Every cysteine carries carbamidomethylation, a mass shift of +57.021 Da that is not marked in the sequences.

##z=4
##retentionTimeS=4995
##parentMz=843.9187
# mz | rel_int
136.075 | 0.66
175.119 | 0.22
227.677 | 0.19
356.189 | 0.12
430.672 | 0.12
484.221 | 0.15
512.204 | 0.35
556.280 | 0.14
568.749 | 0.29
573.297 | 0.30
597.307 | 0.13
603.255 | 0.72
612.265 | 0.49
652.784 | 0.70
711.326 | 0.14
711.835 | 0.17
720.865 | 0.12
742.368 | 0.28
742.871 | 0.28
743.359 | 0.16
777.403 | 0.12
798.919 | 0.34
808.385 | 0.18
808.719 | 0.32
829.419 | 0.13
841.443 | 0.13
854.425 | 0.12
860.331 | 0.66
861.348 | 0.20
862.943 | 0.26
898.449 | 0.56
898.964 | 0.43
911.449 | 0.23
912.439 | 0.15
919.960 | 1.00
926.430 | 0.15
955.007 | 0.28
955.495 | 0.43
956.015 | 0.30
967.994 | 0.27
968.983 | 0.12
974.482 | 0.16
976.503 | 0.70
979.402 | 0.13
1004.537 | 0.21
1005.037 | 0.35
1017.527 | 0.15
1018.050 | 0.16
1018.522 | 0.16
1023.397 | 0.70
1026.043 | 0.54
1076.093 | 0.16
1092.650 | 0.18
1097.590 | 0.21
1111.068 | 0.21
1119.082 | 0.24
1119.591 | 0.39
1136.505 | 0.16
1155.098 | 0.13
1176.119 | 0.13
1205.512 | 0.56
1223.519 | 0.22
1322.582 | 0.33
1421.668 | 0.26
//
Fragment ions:
175.119 y1
573.297 y5
974.482 y8
556.280 y9++
742.368 y12++
798.919 y13++
862.943 y14++
919.960 y15++
976.503 y16++
1026.043 y17++
1119.082 y19++
860.331 b7
430.672 b7++
1023.397 b8
512.204 b8++
1136.505 b9
568.749 b9++
1223.519 b10
612.265 b10++
1322.582 b11
1421.668 b12
711.326 b12++
854.425 y14-NH3++
911.449 y15-NH3++
967.994 y16-NH3++
1017.527 y17-NH3++
1205.512 b10-H2O
603.255 b10-H2O++
652.784 b11-H2O++
356.189 int. LNQ
136.075 immonium Y
742.871 y12++ iso1
1119.591 y19++ iso1
Leading candidate: RMPCAEDYLSVVLNQLCVLHEK[Carbamyl]TPVSDR, probability 75%
Precursor neutral mass: 3371.646 Da

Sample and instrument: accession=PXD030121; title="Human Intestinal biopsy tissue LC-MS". Material from Homo sapiens was analysed. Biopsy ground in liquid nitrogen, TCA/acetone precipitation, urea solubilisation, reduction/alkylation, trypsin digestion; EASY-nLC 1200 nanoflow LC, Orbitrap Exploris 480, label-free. Recorded for this sample: material: colon biopsy tissue; clinical group: severe ulcerative colitis; treatment: none (no infliximab history). Cleaved with trypsin. Instrument and fragmentation method: Orbitrap Exploris 480, HCD.